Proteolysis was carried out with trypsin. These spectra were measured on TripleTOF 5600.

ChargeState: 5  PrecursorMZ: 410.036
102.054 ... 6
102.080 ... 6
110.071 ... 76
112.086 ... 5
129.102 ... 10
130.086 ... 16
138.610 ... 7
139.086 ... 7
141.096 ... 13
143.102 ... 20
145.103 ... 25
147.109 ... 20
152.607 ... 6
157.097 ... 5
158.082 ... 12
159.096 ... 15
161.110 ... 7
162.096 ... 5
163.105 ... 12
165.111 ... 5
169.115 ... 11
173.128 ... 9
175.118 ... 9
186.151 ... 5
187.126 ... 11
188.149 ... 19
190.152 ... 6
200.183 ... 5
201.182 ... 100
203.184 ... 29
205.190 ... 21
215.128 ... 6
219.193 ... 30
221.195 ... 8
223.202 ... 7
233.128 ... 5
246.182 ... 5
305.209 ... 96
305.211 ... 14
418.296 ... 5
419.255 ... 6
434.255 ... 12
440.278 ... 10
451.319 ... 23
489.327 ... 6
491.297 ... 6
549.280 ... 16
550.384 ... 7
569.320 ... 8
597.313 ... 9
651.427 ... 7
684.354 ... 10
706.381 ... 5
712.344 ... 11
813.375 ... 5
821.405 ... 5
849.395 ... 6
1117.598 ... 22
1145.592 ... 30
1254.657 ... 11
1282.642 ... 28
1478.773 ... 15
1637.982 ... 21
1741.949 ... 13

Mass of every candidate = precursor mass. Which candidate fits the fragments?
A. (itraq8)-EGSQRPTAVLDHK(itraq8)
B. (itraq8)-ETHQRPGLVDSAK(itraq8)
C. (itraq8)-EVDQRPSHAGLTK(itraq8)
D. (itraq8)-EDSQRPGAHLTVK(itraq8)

Best fit: D

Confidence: high, 99%
What each peak is:
110.071: H immonium
1145.592: b8
1282.642: b9
451.319: y1
549.280: b2
1478.773: b11-H2O
305.211: whole tag
434.255: b1
550.384: y2
651.427: y3
102.054: E immonium
112.086: R-NH3 immonium